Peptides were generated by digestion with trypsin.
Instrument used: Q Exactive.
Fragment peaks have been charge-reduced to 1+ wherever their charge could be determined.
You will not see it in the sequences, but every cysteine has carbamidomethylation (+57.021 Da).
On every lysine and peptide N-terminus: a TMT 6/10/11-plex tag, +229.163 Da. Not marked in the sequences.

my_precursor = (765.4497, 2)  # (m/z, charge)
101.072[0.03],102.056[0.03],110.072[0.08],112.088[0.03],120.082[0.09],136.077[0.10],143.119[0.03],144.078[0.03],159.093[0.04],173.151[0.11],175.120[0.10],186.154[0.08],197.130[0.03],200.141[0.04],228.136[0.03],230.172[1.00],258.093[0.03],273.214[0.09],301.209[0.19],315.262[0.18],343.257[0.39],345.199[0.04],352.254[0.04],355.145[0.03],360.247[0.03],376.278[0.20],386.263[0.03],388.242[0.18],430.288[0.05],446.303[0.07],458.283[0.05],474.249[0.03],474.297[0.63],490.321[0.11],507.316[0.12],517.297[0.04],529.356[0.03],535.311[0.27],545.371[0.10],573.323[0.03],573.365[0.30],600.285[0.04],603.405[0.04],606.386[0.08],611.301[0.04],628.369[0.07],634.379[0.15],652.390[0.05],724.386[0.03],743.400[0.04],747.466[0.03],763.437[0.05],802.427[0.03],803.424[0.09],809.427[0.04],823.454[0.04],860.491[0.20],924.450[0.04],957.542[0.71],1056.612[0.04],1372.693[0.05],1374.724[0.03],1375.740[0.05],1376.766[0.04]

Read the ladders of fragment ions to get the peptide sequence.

For precursor m/z 765.4497 and charge 2+: neutral mass 1528.885 Da.

The y-ion series, read from the C-terminus, with a start of 19.018 (water plus a proton):
y1 376.278: +357.260 = K(+229.16)
y2 490.321: +114.043 = N
y3 603.405: +113.084 = L/I
y4 763.437: +160.032 = C(+57.02)
y5 860.491: +97.054 = P
y6 957.542: +97.051 = P
y7 1056.612: +99.070 = V
What remains between the final y ion and the whole peptide (MH+)? 473.28 = a gap that fits F + P, or L/I + M, after taking off the terminal +229.16 (order open)

The b ladder begins at 1.007 (a proton) and is read from the N-terminus:
b1 343.257: +342.250 = L/I with the terminal +229.16
b2 474.297: +131.040 = M
b3 573.365: +99.068 = V

Assigned peptide LMVPPCINK, theoretical mass 1528.888 Da. Caveat: nothing in these steps tells L from I.

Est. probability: 99%
Ion assignments: 197.13: int(VP), 200.14: int(IN-CO), 228.14: int(IN), 230.17: whole tag, 258.09: int(PC), 315.26: a1, 343.26: b1, 355.15: int(PPC), 376.28: y1, 446.30: a2, 474.30: b2, 490.32: y2, 545.37: a3, 573.37: b3, 603.41: y3, 763.44: y4, 860.49: y5, 957.54: y6, 1056.61: y7